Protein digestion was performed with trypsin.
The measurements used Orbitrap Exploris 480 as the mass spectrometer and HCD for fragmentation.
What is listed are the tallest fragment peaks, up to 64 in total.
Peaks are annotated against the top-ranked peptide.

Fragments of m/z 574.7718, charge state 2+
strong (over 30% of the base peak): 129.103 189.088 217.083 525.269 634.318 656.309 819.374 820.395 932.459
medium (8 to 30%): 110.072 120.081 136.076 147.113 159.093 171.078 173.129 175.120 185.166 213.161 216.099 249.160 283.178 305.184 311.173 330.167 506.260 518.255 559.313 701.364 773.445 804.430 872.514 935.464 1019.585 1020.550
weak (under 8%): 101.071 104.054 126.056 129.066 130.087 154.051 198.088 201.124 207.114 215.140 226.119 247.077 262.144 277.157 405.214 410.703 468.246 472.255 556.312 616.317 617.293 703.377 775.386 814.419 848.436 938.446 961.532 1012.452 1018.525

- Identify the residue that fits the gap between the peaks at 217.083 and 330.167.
  The gap equals 113.084 and corresponds to leucine or isoleucine (L/I), which has a residue mass of 113.084.

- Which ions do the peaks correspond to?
  147.113	y1 +K
305.184	y3 +GT
468.246	y4 +Y
525.269	y5 +G
656.309	y6 +M
819.374	y7 +Y
932.459	y8 +I
217.083	b2 +SE
330.167	b3 +I
129.103	y1-H2O
130.087	y1-NH3
189.088	a2
104.054	imm M
136.076	imm Y

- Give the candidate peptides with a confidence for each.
  SEIYMGYGTK [almost certain]
Likely also present: GASIWQTTER, charge 2, m/z 574.79; its peaks: b2 129.066, y1 175.120, b3 216.099, y3 405.214, y4 506.260, y5 634.318, y6 820.395